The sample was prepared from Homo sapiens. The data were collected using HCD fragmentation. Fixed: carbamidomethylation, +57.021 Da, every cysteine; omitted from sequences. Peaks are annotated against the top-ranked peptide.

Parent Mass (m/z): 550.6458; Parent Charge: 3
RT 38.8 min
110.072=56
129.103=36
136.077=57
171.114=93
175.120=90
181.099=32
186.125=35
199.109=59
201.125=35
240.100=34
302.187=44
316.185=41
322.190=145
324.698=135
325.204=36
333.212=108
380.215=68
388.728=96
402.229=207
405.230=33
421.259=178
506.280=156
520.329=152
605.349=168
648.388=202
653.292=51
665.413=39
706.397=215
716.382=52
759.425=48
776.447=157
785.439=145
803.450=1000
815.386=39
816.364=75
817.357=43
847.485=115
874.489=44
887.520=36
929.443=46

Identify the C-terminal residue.
That is arginine (R).

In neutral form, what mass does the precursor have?
1648.916 Da [(m/z − 1.00728) × 3].

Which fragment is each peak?
175.120: y1 +R, 405.230: y3 +MV, 506.280: y4 +T, 605.349: y5 +V, 706.397: y6 +T, 803.450: y7 +P, 402.229: y7++, 874.489: y8 +A, 322.190: b3 +AIH, 421.259: b4 +V, 520.329: b5 +V, 648.388: b6 +Q, 324.698: b6++, 776.447: b7 +Q, 388.728: b7++, 847.485: b8 +A, 785.439: y7-H2O, 316.185: b6-NH3++, 759.425: b7-NH3, 380.215: b7-NH3++, 171.114: internal PT-CO, 181.099: internal PT-H2O, 199.109: internal PT, 201.125: internal TV, 110.072: imm(H)

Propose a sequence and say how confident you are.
{"AIHVVQQAPTVTMVR": "99%"}

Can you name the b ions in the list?
b3, b4, b5, b6, b7 and b8.

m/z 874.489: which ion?
The ion y8 accounts for m/z 874.489: the last 8 residues (APTVTMVR), charge 1+.

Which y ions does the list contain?
y1, y3, y4, y5, y6, y7 and y8.